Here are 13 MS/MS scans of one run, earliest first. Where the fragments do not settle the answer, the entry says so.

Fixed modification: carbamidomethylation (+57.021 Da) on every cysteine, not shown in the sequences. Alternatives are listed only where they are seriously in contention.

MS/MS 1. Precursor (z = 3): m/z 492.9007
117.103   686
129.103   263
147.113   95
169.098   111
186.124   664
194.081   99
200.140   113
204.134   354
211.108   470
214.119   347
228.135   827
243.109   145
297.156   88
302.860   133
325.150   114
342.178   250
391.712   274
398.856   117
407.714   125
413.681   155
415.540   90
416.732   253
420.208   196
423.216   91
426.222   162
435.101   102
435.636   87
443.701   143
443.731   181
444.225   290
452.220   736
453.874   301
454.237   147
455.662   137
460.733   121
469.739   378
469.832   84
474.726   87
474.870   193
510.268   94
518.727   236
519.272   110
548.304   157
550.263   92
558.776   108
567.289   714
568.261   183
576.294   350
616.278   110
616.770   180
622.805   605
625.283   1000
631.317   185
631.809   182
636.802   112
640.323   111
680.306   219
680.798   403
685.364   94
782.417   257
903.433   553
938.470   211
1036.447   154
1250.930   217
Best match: VQNVSS(+79.97)PHKSEGK
Confidence: 0.98
Other contenders: none
Protein match: Band 4.1-like protein 4B (EPB41L4B, Q9H329)
Fragment annotation: 147.113 (y1) | 204.134 (y2) | 420.208 (y4) | 548.304 (y5) | 685.364 (y6) | 782.417 (y7) | 391.712 (y7^2+) | 1036.447 (y9) | 518.727 (y9^2+) | 568.261 (y10^2+) | 625.283 (y11^2+) | 228.135 (b2) | 342.178 (b3) | 129.103 (y1-H2O) | 186.124 (y2-H2O) | 426.222 (y8-H3PO4^2+) | 938.470 (y9-H3PO4) | 469.739 (y9-H3PO4^2+) | 519.272 (y10-H3PO4^2+) | 576.294 (y11-H3PO4^2+) | 616.278 (y11-H2O^2+) | 616.770 (y11-NH3^2+) | 640.323 (y12-H3PO4^2+) | 680.306 (y12-H2O^2+) | 680.798 (y12-NH3^2+) | 211.108 (b2-NH3) | 325.150 (b3-NH3) | 510.268 (b5-H2O) | 200.140 (a2) | 214.119 (NV internal) | 243.109 (QN internal)

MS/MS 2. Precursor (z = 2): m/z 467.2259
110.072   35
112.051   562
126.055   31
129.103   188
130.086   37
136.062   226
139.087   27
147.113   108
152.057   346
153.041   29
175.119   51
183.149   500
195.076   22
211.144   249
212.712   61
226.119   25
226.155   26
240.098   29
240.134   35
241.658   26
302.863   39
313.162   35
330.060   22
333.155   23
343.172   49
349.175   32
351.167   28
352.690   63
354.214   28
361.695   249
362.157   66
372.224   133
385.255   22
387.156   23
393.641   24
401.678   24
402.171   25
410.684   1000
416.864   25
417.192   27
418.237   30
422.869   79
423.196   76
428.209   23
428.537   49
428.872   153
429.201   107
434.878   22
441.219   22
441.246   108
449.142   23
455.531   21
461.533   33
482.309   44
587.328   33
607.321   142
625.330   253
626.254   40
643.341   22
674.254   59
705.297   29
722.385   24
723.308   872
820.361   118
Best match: LPPSS(+79.97)PQK
Confidence: 0.95
Other contenders: none
Protein match: SRC kinase signaling inhibitor 1 (SRCIN1, Q9C0H9)
Fragment annotation: 147.113 (y1) | 372.224 (y3) | 626.254 (y5) | 723.308 (y6) | 362.157 (y6^2+) | 820.361 (y7) | 410.684 (y7^2+) | 211.144 (b2) | 129.103 (y1-H2O) | 130.086 (y1-NH3) | 354.214 (y3-H2O) | 441.246 (y4-H3PO4) | 625.330 (y6-H3PO4) | 705.297 (y6-H2O) | 722.385 (y7-H3PO4) | 361.695 (y7-H3PO4^2+) | 401.678 (y7-H2O^2+) | 402.171 (y7-NH3^2+) | 183.149 (a2) | 418.237 (precursor-H3PO4^2+) | 226.119 (PQ internal) | 449.142 (PPSS(+79.97) internal) | 674.254 (PPSS(+79.97)PQ internal)

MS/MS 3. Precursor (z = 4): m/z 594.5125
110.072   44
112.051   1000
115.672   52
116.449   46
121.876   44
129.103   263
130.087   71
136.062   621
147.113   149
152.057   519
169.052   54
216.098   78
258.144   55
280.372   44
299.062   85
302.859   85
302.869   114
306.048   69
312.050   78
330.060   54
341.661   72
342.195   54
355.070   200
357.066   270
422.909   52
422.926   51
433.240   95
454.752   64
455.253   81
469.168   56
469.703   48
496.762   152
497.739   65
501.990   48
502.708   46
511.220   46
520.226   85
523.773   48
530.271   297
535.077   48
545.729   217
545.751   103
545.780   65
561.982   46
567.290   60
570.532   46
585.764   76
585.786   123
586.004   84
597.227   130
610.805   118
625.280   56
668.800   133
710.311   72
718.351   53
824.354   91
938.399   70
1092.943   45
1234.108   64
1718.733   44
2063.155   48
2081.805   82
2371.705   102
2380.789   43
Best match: DSHEQLNNTSSSS(+79.97)PQHLSAQK
Confidence: 0.65
Other contenders: DSHEQLNNTSSS(+79.97)SPQHLSAQK - 0.20; DSHEQLNNTSS(+79.97)SSPQHLSAQK - 0.15
Protein match: Potassium voltage-gated channel subfamily B member 2 (KCNB2, Q92953)
Fragment annotation (top candidate): 147.113 (y1) | 433.240 (y4) | 342.195 (y6^2+) | 454.752 (y8^2+) | 625.280 (y11^2+) | 668.800 (y12^2+) | 469.168 (b4) | 597.227 (b5) | 710.311 (b6) | 824.354 (b7) | 938.399 (b8) | 469.703 (b8^2+) | 520.226 (b9^2+) | 129.103 (y1-H2O) | 130.087 (y1-NH3) | 258.144 (y2-NH3) | 511.220 (b9-H2O^2+) | 110.072 (immonium H)

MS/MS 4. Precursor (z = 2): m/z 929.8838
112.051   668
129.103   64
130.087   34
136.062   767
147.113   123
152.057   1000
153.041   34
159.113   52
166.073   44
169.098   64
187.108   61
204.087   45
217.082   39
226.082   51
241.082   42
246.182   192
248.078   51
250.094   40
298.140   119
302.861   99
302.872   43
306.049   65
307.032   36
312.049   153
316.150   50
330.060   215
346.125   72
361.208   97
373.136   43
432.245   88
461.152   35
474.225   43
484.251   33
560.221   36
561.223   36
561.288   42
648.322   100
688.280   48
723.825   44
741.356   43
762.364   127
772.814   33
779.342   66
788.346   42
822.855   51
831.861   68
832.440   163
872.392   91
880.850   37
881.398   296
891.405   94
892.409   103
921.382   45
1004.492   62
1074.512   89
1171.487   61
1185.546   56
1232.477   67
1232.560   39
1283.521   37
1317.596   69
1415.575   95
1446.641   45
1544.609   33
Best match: VSEEDQS(+79.97)LENSEADVK
Confidence: 0.99
Other contenders: none
Protein match: ATP-binding cassette sub-family A member 2 (ABCA2, Q9BZC7)
Fragment annotation: 147.113 (y1) | 246.182 (y2) | 361.208 (y3) | 432.245 (y4) | 561.288 (y5) | 648.322 (y6) | 762.364 (y7) | 891.405 (y8) | 1004.492 (y9) | 1171.487 (y10) | 187.108 (b2) | 316.150 (b3) | 560.221 (b5) | 688.280 (b6) | 129.103 (y1-H2O) | 130.087 (y1-NH3) | 169.098 (b2-H2O) | 298.140 (b3-H2O) | 159.113 (a2) | 346.125 (SEE internal) | 373.136 (EDQ internal) | 461.152 (SEED internal) | 892.409 (y8 isotope)

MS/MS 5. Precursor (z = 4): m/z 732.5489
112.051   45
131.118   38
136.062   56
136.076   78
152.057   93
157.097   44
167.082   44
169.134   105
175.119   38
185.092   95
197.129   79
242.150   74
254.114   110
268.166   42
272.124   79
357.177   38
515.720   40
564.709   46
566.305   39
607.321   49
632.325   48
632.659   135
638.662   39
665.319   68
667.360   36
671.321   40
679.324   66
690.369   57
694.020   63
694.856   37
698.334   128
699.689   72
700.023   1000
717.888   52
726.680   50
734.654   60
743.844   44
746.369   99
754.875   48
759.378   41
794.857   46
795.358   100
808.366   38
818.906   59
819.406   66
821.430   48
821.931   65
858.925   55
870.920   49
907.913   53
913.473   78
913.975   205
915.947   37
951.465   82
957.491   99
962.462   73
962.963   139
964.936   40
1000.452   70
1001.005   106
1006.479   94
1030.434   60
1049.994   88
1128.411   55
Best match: LQDS(+79.97)SDPDTGSEEEGSSRLS(+79.97)PPHSPR
Confidence: 0.15
Other contenders: LQDSS(+79.97)DPDTGSEEEGSSRLS(+79.97)PPHSPR - 0.15; LQDS(+79.97)SDPDTGSEEEGSS(+79.97)RLSPPHSPR - 0.10; LQDSS(+79.97)DPDTGSEEEGSS(+79.97)RLSPPHSPR - 0.10
Fragment annotation (top candidate): 175.119 (y1) | 690.369 (y6) | 679.324 (y12^2+) | 743.844 (y13^2+) | 808.366 (y14^2+) | 734.654 (y20^3+) | 242.150 (b2) | 357.177 (b3) | 694.856 (y13-H3PO4^2+)

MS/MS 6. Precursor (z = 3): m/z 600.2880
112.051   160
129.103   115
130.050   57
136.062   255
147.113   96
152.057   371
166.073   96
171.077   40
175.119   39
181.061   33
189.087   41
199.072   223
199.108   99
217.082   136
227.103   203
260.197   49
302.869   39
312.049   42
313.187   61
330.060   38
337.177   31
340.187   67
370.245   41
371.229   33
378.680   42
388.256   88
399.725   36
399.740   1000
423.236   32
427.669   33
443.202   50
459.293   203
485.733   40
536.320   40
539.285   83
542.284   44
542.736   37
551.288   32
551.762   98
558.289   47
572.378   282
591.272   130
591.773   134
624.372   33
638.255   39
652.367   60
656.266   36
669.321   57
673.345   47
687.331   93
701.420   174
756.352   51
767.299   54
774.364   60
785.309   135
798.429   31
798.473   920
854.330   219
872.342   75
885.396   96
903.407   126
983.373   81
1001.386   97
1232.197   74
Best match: KVSS(+79.97)SSESEPELAQLK
Confidence: 0.40
Other contenders: KVS(+79.97)SSSESEPELAQLK - 0.30; KVSSS(+79.97)SESEPELAQLK - 0.20; KVSSSS(+79.97)ESEPELAQLK - 0.05
Protein match: Ankyrin-2 (ANK2, Q01484)
Fragment annotation (top candidate): 147.113 (y1) | 260.197 (y2) | 388.256 (y3) | 459.293 (y4) | 572.378 (y5) | 701.420 (y6) | 798.473 (y7) | 399.740 (y7^2+) | 656.266 (b6) | 785.309 (b7) | 872.342 (b8) | 1001.386 (b9) | 129.103 (y1-H2O) | 370.245 (y3-H2O) | 371.229 (y3-NH3) | 558.289 (b6-H3PO4) | 638.255 (b6-H2O) | 687.331 (b7-H3PO4) | 767.299 (b7-H2O) | 774.364 (b8-H3PO4) | 854.330 (b8-H2O) | 427.669 (b8-H2O^2+) | 903.407 (b9-H3PO4) | 983.373 (b9-H2O) | 189.087 (SE-CO internal) | 199.072 (SE-H2O internal) | 199.108 (EP-CO internal) | 217.082 (SE internal) | 227.103 (EP internal) | 313.187 (LAQ internal) | 340.187 (PEL internal) | 539.285 (PELAQ internal) | 652.367 (PELAQL internal)

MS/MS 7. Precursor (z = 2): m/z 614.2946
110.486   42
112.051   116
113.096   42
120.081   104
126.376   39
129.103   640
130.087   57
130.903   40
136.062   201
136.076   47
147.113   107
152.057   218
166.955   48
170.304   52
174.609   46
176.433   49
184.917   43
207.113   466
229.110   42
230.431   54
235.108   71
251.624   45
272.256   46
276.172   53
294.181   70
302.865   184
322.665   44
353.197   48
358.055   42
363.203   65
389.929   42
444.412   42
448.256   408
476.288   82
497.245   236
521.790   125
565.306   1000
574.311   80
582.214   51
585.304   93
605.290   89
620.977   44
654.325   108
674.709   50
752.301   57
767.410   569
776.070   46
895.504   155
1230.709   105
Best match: SFKLS(+79.97)GFSFK
Confidence: 0.99
Other contenders: none
Protein match: Myristoylated alanine-rich C-kinase substrate (MARCKS, P29966)
Fragment annotation: 147.113 (y1) | 294.181 (y2) | 585.304 (y5) | 752.301 (y6) | 497.245 (y8^2+) | 235.108 (b2) | 363.203 (b3) | 476.288 (b4) | 129.103 (y1-H2O) | 130.087 (y1-NH3) | 276.172 (y2-H2O) | 654.325 (y6-H3PO4) | 767.410 (y7-H3PO4) | 895.504 (y8-H3PO4) | 448.256 (y8-H3PO4^2+) | 521.790 (y9-H3PO4^2+) | 207.113 (a2) | 565.306 (precursor-H3PO4^2+) | 605.290 (precursor-H2O^2+) | 120.081 (immonium F)

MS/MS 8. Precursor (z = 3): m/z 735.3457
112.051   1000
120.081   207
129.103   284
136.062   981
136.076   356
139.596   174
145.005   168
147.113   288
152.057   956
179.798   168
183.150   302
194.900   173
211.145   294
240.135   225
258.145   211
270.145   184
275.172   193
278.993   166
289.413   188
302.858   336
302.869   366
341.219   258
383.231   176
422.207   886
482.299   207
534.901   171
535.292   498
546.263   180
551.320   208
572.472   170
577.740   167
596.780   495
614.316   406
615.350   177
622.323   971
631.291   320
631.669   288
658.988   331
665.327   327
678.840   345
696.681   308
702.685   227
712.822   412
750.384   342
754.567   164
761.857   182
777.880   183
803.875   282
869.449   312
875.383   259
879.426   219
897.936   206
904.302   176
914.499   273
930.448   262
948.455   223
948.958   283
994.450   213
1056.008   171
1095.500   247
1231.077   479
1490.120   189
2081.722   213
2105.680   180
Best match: LPTAVSLYS(+79.97)PTDEQSIM(+15.99)QK
Confidence: 0.99
Other contenders: none
Protein match: Protein piccolo (PCLO, Q9Y6V0)
Fragment annotation: 147.113 (y1) | 275.172 (y2) | 422.207 (y3) | 535.292 (y4) | 622.323 (y5) | 750.384 (y6) | 879.426 (y7) | 994.450 (y8) | 1095.500 (y9) | 596.780 (y10^2+) | 211.145 (b2) | 383.231 (b4) | 482.299 (b5) | 129.103 (y1-H2O) | 258.145 (y2-NH3) | 930.448 (y8-CH4SO) | 631.291 (y11-H3PO4^2+) | 712.822 (y12-H3PO4^2+) | 897.936 (y16-H3PO4^2+) | 948.455 (y17-H3PO4^2+) | 551.320 (b6-H2O) | 914.499 (b9-H3PO4) | 183.150 (a2) | 702.685 (precursor-H3PO4^3+) | 270.145 (PTA internal) | 136.076 (immonium Y) | 948.958 (y17-H3PO4^2+ isotope)

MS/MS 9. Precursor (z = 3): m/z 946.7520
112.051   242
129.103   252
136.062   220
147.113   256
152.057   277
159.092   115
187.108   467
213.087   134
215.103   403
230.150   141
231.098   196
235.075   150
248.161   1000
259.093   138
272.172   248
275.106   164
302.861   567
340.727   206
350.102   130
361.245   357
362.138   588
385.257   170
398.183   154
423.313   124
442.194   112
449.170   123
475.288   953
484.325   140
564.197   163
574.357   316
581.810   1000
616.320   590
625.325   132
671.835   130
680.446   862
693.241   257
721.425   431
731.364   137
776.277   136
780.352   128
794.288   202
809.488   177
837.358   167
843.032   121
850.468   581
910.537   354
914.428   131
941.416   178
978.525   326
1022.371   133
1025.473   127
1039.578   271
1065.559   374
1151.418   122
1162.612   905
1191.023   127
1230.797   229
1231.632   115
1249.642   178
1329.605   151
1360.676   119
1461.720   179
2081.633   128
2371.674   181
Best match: NPWSDDESKSES(+79.97)DLEETEPVVIPR
Confidence: 0.30
Other contenders: NPWSDDES(+79.97)KSESDLEETEPVVIPR - 0.20; NPWSDDESKS(+79.97)ESDLEETEPVVIPR - 0.20; NPWS(+79.97)DDESKSESDLEETEPVVIPR - 0.15
Protein match: DNA topoisomerase 2-beta (TOP2B, Q02880)
Fragment annotation (top candidate): 272.172 (y2) | 385.257 (y3) | 484.325 (y4) | 680.446 (y6) | 340.727 (y6^2+) | 809.488 (y7) | 910.537 (y8) | 1039.578 (y9) | 398.183 (b3) | 159.092 (immonium W)

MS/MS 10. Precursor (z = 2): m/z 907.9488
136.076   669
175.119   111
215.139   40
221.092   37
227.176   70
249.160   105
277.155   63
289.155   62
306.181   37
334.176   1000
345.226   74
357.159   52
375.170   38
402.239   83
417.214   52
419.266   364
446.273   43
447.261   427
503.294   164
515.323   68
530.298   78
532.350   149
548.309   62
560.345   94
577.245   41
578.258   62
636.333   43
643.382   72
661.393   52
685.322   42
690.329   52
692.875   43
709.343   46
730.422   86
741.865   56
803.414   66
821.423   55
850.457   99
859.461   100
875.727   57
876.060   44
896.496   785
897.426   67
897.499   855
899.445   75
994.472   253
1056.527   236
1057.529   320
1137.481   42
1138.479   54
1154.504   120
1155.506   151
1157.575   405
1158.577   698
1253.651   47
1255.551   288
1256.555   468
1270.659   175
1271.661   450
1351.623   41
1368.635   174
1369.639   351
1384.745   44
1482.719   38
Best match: LGYILTCPS(+79.97)NLGTGLR
Confidence: 0.99
Other contenders: none
Fragment annotation: 175.119 (y1) | 345.226 (y3) | 446.273 (y4) | 503.294 (y5) | 730.422 (y7) | 897.426 (y8) | 994.472 (y9) | 1154.504 (y10) | 1255.551 (y11) | 1368.635 (y12) | 334.176 (b3) | 447.261 (b4) | 560.345 (b5) | 661.393 (b6) | 821.423 (b7) | 896.496 (y9-H3PO4) | 1056.527 (y10-H3PO4) | 1137.481 (y10-NH3) | 1157.575 (y11-H3PO4) | 1270.659 (y12-H3PO4) | 643.382 (b6-H2O) | 803.414 (b7-H2O) | 1351.623 (b12-H2O) | 306.181 (a3) | 419.266 (a4) | 532.350 (a5) | 215.139 (LT internal) | 221.092 (GY internal) | 227.176 (IL internal) | 249.160 (YI-CO internal) | 277.155 (YI internal) | 357.159 (LTC-H2O internal) | 375.170 (LTC internal) | 136.076 (immonium Y) | 897.499 (y9-H3PO4 isotope) | 1138.479 (y10-NH3 isotope) | 1155.506 (y10 isotope)

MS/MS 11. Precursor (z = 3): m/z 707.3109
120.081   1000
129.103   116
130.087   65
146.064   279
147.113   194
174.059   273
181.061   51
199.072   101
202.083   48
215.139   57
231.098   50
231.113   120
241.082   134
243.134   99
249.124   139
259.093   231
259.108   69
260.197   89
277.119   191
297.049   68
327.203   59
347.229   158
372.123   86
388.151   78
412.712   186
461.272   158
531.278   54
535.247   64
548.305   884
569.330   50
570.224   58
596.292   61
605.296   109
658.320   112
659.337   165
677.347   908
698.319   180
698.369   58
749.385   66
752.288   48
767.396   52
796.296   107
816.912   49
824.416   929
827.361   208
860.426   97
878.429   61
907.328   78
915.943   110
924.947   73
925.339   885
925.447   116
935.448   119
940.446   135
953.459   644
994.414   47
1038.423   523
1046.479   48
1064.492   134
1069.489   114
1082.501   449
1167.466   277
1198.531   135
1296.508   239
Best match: (+42.01)-MES(+79.97)PTKEIEEFESNSLK
Confidence: 0.55
Other contenders: (+42.01)-MESPT(+79.97)KEIEEFESNSLK - 0.40
Protein match: Dual specificity calcium/calmodulin-dependent 3',5'-cyclic nucleotide phosphodiesterase 1C (PDE1C, Q14123)
Fragment annotation (top candidate): 147.113 (y1) | 260.197 (y2) | 347.229 (y3) | 461.272 (y4) | 548.305 (y5) | 677.347 (y6) | 824.416 (y7) | 412.712 (y7^2+) | 953.459 (y8) | 1082.501 (y9) | 174.059 (b1) | 796.296 (b6) | 925.339 (b7) | 1038.423 (b8) | 1167.466 (b9) | 1296.508 (b10) | 129.103 (y1-H2O) | 130.087 (y1-NH3) | 531.278 (y5-NH3) | 659.337 (y6-H2O) | 935.448 (y8-H2O) | 1064.492 (y9-H2O) | 816.912 (y14-H2O^2+) | 860.426 (y15-H3PO4^2+) | 924.947 (y16-H3PO4^2+) | 372.123 (b3-H3PO4) | 570.224 (b5-H3PO4) | 698.319 (b6-H3PO4) | 827.361 (b7-H3PO4) | 907.328 (b7-H2O) | 940.446 (b8-H3PO4) | 1069.489 (b9-H3PO4) | 535.247 (b9-H3PO4^2+) | 1198.531 (b10-H3PO4) | 146.064 (a1) | 202.083 (SN internal) | 215.139 (EI-CO internal) | 231.098 (EE-CO internal) | 241.082 (EE-H2O internal) | 243.134 (EI internal) | 249.124 (EF-CO internal) | 259.093 (EE internal) | 259.108 (EF-H2O internal) | 277.119 (EF internal) | 297.049 (ES(+79.97) internal) | 327.203 (PTK internal) | 569.330 (PTKEI internal) | 698.369 (PTKEIE internal) | 120.081 (immonium F) | 925.447 (y16-H3PO4^2+ isotope)

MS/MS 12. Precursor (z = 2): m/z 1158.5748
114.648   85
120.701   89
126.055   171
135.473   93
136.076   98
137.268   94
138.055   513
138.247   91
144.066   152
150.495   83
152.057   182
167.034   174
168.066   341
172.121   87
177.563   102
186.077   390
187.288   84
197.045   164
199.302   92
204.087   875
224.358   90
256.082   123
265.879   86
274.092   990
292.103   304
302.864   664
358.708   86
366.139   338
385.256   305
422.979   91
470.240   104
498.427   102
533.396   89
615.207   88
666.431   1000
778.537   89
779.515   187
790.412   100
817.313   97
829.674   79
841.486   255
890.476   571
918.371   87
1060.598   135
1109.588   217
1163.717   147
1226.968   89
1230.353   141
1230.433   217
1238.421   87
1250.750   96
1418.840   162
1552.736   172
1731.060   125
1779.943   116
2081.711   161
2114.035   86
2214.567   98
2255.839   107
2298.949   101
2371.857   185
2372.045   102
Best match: VAAQS(+79.97)PPS(+79.97)PASAEALLPALPLR
Confidence: 0.90
Other contenders: none
Protein match: Centrosomal protein of 170 kDa protein B (CEP170B, Q9Y4F5)
Fragment annotation: 385.256 (y3) | 666.431 (y6) | 779.515 (y7) | 1163.717 (y11) | 1250.750 (y12) | 1418.840 (y14) | 1779.943 (y17) | 890.476 (y17^2+) | 841.486 (y17-H3PO4^2+) | 1552.736 (b16-H3PO4) | 1109.588 (precursor-H3PO4^2+)

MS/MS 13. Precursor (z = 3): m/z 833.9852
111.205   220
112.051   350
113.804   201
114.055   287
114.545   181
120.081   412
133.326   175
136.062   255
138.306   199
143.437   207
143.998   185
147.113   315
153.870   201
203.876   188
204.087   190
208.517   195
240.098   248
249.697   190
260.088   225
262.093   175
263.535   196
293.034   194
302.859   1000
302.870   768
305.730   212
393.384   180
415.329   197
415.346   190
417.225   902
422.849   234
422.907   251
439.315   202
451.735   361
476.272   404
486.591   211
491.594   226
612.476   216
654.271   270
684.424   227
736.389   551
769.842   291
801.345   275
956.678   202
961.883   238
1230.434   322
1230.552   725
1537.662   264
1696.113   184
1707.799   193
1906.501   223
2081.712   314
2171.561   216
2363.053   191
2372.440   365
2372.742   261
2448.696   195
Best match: (+42.01)-ASGDDS(+79.97)PIFEDDES(+79.97)PPYSLEK
Confidence: 0.75
Other contenders: (+42.01)-AS(+79.97)GDDSPIFEDDES(+79.97)PPYSLEK - 0.10
Protein match: Isoform 3 of Fas apoptotic inhibitory molecule 1 (FAIM, Q9NVQ4-3)
Fragment annotation (top candidate): 147.113 (y1) | 476.272 (y4) | 736.389 (y6) | 417.225 (y7^2+) | 114.055 (b1) | 451.735 (y8-H3PO4^2+) | 1537.662 (y13-H3PO4) | 240.098 (b3-H2O) | 260.088 (SGD internal) | 120.081 (immonium F)

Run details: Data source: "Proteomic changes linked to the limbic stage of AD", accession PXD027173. Source organism: Homo sapiens. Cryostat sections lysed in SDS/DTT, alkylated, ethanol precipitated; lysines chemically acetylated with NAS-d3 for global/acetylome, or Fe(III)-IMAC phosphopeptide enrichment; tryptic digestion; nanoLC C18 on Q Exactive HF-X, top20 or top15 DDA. Experimental condition: material: brain tissue, entorhinal cortex; clinical group: Alzheimer's disease (Braak stage III-IV); extract: Fe(III)-IMAC phosphopeptide enrichment. Digestion was done with trypsin. Fragmentation mode: HCD.